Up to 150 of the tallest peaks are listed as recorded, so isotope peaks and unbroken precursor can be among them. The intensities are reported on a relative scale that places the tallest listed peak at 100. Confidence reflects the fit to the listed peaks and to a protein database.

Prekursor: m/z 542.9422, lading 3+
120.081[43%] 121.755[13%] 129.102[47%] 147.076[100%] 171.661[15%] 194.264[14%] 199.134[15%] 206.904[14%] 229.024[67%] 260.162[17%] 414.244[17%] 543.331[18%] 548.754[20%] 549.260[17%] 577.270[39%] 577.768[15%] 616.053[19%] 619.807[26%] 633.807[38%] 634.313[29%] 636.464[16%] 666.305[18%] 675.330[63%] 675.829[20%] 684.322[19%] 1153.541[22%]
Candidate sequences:
1. KDREGFFTN(+0.98)GLTLGA | 80%
Identified fragments: 147.076: y2; 675.330: b12-H2O++; 120.081: imm. F; 577.270: b10++; 633.807: b11++; 634.313: b11++ isotope; 1153.541: b10; 548.754: b9++; 675.829: b12-H2O++ isotope; 684.322: b12++; 549.260: b9++ isotope; 260.162: y3; 577.768: b10++ isotope

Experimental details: The sample derives from Homo sapiens. Sample details: material: frontal cortex; clinical group: Alzheimer's disease. Digestion protease: Lys-N. Spectra were acquired by HCD fragmentation; the instrument was Orbitrap Eclipse.